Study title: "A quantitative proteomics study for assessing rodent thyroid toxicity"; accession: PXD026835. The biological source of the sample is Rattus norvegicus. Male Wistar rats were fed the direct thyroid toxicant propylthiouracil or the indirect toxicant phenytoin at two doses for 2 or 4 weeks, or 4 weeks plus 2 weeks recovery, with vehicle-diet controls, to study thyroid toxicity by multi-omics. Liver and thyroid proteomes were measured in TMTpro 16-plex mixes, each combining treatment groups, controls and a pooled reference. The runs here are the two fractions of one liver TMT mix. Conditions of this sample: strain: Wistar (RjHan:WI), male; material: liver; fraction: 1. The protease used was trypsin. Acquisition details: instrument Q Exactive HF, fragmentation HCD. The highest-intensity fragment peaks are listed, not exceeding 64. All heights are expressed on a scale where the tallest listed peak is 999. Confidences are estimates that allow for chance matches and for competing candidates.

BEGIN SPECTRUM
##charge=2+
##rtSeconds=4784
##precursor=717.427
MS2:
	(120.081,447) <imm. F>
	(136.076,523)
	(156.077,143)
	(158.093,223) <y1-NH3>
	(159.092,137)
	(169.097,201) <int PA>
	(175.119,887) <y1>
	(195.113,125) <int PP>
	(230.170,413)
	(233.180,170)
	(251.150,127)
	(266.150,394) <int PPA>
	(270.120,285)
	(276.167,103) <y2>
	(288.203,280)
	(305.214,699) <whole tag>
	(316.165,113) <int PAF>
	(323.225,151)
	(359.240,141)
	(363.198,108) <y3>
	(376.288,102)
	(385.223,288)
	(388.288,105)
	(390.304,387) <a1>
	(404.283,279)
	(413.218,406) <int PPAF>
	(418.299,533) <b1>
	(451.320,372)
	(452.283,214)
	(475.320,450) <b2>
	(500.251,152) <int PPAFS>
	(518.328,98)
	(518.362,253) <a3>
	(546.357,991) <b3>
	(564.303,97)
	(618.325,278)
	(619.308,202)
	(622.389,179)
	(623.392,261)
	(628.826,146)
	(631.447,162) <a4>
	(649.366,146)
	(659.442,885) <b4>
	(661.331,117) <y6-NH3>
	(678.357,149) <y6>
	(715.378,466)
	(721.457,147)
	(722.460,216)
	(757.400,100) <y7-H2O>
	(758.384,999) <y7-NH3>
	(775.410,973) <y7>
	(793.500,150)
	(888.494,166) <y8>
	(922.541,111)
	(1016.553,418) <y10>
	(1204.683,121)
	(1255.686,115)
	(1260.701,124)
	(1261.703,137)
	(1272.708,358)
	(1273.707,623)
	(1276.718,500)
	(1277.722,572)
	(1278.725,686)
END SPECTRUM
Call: (tmtpro)-LGALPPAFSTR
Certainty: almost certain
Next best: none
Modifications: a TMTpro tag on the N-terminus
Molecular formula: C60[13C]7H109N15[15N]2O17
Cleavages seen: 8 of 10
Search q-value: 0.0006
Protein's organism: Rattus norvegicus
Precursor neutral mass: 1432.839 Da
Order taken from the database: P6-F8